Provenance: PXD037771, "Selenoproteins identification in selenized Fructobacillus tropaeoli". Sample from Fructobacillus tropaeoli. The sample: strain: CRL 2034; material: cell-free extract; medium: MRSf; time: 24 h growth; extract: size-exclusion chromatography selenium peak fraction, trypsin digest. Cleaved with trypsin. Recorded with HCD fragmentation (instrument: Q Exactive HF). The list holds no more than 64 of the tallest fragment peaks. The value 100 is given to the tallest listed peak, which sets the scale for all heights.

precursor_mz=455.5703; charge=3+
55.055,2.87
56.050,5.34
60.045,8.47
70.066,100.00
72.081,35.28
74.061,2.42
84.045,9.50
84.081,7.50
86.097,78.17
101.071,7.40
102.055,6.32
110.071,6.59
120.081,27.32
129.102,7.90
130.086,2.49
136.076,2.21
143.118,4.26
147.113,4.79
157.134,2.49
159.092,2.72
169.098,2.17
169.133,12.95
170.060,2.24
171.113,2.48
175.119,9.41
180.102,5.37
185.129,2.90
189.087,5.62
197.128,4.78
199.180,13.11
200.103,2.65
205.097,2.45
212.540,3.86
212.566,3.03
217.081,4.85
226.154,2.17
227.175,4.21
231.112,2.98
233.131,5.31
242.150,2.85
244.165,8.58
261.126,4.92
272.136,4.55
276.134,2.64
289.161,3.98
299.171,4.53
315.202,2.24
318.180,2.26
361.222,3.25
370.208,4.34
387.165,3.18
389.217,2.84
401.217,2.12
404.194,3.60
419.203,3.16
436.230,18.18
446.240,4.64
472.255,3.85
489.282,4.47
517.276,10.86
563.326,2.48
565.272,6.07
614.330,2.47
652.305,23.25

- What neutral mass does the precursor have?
  A neutral mass of 1363.689 Da follows from (m/z − 1.00728) × 3.

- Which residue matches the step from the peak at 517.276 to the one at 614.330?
  The distance between the peaks is 97.054, which fits the residue mass of proline (P), 97.053.

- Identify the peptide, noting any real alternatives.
  1. FGIQAPVSEFNR - confident, 99%

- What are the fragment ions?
  Imm-S 60.045, Imm-P 70.066, Imm-V 72.081, Imm-E-H2O 84.045, Imm-L/I 86.097, Imm-Q 101.071, Imm-E 102.055, Imm-F 120.081, int. GI-CO 143.118, int. AP 169.098, int. PV-CO 169.133, int. GI 171.113, y1 175.119, int. SE-CO 189.087, int. PV 197.128, int. QA 200.103, b2 205.097, int. SE 217.081, int. IQ 242.150, y2-NH3 272.136, y2 289.161, int. GIQ 299.171, b3 318.180, int. GIQA 370.208, y3-NH3 419.203, y3 436.230, b4 446.240, a5 489.282, b5 517.276, y4 565.272, b6 614.330, y5 652.305

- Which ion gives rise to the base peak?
  The annotation at m/z 70.066 is Imm-P, which stands for the immonium ion of proline.